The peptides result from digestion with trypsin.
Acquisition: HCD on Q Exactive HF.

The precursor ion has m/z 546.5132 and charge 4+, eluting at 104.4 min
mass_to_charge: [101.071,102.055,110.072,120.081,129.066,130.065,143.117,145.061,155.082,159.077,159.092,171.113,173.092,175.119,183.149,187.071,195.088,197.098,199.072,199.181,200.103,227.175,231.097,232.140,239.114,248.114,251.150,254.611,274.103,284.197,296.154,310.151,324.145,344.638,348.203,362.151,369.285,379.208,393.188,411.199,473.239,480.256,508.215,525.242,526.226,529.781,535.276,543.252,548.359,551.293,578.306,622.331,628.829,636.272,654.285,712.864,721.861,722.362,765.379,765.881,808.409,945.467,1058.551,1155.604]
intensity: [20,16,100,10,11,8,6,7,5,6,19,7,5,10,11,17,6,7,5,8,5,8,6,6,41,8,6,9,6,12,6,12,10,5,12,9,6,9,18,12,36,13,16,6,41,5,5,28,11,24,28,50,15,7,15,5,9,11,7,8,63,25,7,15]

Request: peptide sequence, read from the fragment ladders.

Neutral mass 2182.024 Da (precursor m/z 546.5132, 4+).

In the y series, reading runs from the C-terminus and begins at water plus a proton (19.018):
y1 175.119: +156.101 = R
y2 232.140: +57.021 = G
y3 379.208: +147.068 = F
y4 480.256: +101.048 = T
y5 551.293: +71.037 = A
y6 622.331: +71.038 = A
y7 808.409: +186.078 = W
y8 945.467: +137.058 = H
y9 1058.551: +113.084 = L/I
y10 1155.604: +97.053 = P
How far from the last y ion to MH+? 1027.43 = a gap (residues unknown)

Reading from the N-terminal end, the b series starts at a proton (1.007):
b2 239.114: +238.107 = a gap that fits H + T (order open)
b3 310.151: +71.037 = A
b4 411.199: +101.048 = T
b5 526.226: +115.027 = D
b6 654.285: +128.059 = Q

From b 654.285, y 1155.604 and the neutral mass: 374.15 = a gap (residues unknown)

That gives (238.107 Da)ATDQ(374.15 Da)PLHWAATFGR; these steps do not settle the rest. I and L are not distinguished.

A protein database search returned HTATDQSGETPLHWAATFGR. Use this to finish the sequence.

The gap of 238.107 is HT, calculated 238.107.
The gap of 374.15 is SGET, calculated 374.144.
Calculated mass 2182.019 Da; observed 2182.024 Da.

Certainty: secure
Interpreted peaks: imm(H) 110.072 | y7 808.409 | y6 622.331 | b2 239.114 | b5 526.226 | y8^2+ 473.239 | y10^2+ 578.306 | y8 945.467 | y5 551.293 | imm(Q) 101.071 | imm(W) 159.092 | b4-18 393.188 | internal-GE 187.071 | b5-18 508.215 | imm(E) 102.055 | y11^2+ 628.829 | b6 654.285 | y10 1155.604 | y4 480.256 | internal-PLH 348.203 | b4 411.199 | b3 310.151 | y13^2+ 13C 722.362 | imm(F) 120.081 | y1 175.119 | internal-HW 324.145 | y13^2+ 721.861 | y3 379.208 | b5-18^2+ 254.611 | y14^2+ 13C 765.881 | y9 1058.551 | b4-18^2+ 197.098 | internal-SG 145.061 | y14^2+ 765.379 | b6-18 636.272 | y2 232.140 | internal-LH 251.150 | internal-GE-28 159.077 | internal-ET 231.097 | internal-SGE 274.103 | internal-TA 173.092 | internal-TA-18 155.082 | y9^2+ 529.781